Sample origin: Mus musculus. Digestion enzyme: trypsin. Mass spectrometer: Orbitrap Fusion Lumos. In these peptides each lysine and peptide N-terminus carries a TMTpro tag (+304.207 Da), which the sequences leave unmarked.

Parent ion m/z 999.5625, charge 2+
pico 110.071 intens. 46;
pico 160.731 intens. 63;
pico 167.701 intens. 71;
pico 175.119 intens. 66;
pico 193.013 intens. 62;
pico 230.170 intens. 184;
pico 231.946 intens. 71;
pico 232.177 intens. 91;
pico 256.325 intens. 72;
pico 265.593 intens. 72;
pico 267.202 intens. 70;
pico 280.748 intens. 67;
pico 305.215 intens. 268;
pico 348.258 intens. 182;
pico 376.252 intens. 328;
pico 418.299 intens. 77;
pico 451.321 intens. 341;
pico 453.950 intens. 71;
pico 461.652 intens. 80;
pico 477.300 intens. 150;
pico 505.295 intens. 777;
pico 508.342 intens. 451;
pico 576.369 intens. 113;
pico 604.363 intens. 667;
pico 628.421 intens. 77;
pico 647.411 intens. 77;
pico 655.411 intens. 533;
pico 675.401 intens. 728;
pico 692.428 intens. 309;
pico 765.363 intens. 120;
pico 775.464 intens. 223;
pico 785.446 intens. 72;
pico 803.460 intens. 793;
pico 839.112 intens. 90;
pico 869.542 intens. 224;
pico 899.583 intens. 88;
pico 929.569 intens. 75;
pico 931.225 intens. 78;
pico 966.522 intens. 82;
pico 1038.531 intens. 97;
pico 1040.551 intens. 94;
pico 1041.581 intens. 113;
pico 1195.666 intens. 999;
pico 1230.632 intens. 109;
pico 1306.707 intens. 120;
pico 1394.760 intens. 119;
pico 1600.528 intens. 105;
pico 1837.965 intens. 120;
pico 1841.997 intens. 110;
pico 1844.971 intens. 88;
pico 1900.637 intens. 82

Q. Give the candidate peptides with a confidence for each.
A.
#1 AQ[Deamidated]VAQPGGDTIFGK [0.99]

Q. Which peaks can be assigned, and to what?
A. y1 (451.321) | y2 (508.342) | y3 (655.411) | y5 (869.542) | y9 (1195.666) | y11 (1394.760) | b1 (376.252) | b2 (505.295) | b3 (604.363) | b4 (675.401) | b5 (803.460) | b10 (1230.632) | y10-NH3 (1306.707) | b5-H2O (785.446) | a1 (348.258) | a2 (477.300) | a3 (576.369) | a5 (775.464) | whole tag (305.215)

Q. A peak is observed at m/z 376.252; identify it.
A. The ion at m/z 376.252 is b1, corresponding to the first residue (A), charge 1+.